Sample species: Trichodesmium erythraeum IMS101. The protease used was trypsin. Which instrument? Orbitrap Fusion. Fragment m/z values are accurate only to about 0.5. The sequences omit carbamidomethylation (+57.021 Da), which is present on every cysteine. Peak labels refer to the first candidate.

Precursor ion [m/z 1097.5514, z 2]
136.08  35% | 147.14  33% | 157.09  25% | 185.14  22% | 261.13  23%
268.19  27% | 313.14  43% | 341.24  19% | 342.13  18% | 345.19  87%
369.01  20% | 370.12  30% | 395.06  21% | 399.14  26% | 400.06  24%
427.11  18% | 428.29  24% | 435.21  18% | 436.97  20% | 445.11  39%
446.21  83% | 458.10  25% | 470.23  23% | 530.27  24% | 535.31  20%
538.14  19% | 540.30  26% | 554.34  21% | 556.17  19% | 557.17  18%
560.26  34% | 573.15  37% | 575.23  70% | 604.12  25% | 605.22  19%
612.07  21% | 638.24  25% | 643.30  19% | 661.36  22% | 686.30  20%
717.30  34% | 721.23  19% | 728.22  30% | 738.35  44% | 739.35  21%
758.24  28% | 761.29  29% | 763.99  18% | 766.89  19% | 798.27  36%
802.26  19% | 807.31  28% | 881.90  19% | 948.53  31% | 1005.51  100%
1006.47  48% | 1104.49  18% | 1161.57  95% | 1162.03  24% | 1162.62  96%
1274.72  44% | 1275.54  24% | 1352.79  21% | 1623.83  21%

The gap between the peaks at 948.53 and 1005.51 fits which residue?
Peak-to-peak difference 56.98; matches glycine (G), residue mass 57.02.

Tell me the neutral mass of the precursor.
A neutral mass of 2193.088 Da follows from (m/z − 1.00728) × 2.

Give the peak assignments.
- y1, 147.14
- y3, 345.19
- y4, 446.21
- y5, 575.23
- y6, 738.35
- y8, 948.53
- y9, 1005.51
- y10, 1104.49
- y11, 1161.57
- y12, 1274.72
- y15, 1623.83
- b2, 185.14
- b3, 313.14
- y4-H2O, 428.29
- y6-NH3, 721.23
- b5-NH3, 554.34
- a2, 157.09
- immonium Y, 136.08
- y9 isotope, 1006.47
- y12 isotope, 1275.54

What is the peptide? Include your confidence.
AIQEEADYIGVGPIYETPTK
How sure: high, 99%

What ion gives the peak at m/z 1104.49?
m/z 1104.49 is labelled y10, which refers to the last 10 residues (VGPIYETPTK), charge 1+.